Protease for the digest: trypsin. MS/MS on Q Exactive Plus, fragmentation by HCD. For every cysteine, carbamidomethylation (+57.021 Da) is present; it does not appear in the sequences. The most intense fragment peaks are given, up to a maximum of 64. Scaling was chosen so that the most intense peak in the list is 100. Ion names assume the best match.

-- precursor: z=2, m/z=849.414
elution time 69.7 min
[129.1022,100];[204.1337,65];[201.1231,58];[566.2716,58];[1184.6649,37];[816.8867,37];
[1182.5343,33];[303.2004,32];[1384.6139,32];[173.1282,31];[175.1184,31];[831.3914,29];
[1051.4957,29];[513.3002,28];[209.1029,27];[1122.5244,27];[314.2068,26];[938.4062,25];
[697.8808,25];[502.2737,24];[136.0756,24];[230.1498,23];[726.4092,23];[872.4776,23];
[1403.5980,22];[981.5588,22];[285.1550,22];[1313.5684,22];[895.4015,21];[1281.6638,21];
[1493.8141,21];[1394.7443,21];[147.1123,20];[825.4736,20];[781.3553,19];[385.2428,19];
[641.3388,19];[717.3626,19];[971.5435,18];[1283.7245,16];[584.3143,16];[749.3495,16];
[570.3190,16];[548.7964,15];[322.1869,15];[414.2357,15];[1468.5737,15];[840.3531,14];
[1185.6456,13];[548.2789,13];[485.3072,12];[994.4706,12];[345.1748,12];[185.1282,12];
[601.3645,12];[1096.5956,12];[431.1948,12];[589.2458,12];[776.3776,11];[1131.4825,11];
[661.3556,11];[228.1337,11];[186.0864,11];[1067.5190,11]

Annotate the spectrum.
ion	m/z
y1-H2O	129.1022
Imm-Y	136.0756
y1	147.1123
a2	173.1282
b2	201.1231
int(GGL)	228.1337
y2-H2O	230.1498
b3	314.2068
b4	385.2428
int(IAMD)	431.1948
y4	548.2789
y13++	749.3495
y9	1067.5190
y10	1182.5343
y11	1313.5684
y12	1384.6139

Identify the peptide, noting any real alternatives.
TVIAMDGGLYEHYTK
P(correct): 0.99
Further peaks fit a co-eluting peptide: KGEVVGGVVGVDANLVGK, 2+, precursor 848.98. Ions: y2 204.1337, y3 303.2004, b4 414.2357, b5 513.3002, b6 570.3190, y6 601.3645, b8 726.4092, b9 825.4736, y9 872.4776, y10 971.5435, b12 1096.5956, y13 1184.6649, y14 1283.7245